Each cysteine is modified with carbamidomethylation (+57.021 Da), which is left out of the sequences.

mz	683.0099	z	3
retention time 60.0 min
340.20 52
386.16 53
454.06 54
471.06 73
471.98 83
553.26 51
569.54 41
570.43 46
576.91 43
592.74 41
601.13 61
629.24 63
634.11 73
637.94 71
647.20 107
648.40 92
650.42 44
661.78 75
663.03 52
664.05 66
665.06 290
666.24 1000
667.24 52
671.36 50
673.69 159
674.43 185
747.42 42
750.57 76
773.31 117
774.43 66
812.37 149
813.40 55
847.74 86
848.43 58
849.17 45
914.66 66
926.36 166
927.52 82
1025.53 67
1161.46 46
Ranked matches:
#1 AAGIDYECPALIGSVQPSAK - about even
Peak annotations: 773.31 -> y8; 1161.46 -> b11; 637.94 -> b12(2+); 666.24 -> b13(2+); 774.43 -> y8 iso1

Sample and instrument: Proteolysis: trypsin. Fragmented using CID. The fragment scans are low resolution (about ±0.5 m/z).